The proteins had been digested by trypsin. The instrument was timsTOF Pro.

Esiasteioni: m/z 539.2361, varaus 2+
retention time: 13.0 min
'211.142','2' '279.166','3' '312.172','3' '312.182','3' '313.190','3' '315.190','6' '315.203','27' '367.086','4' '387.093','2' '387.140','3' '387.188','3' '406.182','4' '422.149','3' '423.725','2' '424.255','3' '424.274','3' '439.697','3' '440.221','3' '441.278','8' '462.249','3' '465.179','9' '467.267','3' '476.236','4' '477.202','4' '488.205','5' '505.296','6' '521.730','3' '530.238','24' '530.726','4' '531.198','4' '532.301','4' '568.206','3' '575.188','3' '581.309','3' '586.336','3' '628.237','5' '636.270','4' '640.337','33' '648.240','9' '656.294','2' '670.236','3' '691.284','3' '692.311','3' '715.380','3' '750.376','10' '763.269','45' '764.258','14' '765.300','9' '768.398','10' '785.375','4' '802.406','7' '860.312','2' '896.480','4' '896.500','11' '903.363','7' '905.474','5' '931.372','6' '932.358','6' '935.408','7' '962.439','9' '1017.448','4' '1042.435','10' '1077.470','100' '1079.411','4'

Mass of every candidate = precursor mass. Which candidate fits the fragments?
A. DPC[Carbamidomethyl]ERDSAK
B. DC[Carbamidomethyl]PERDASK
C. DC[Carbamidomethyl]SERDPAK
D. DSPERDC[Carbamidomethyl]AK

DC[Carbamidomethyl]SERDPAK (C). Compare the matched b and y ions: 4 for A, 4 for B, 8 for C and 3 for D.

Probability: 99%
Fragment ions: y_3 315.203, b_7-NH3++ 422.149, precursor-H2O++ 530.238, precursor-NH3++ 530.726, y_5 586.336, b_5 648.240, y_6 715.380, b_6 763.269, y_7-NH3 785.375, y_7 802.406, b_7 860.312, y_8 962.439, precursor 1077.470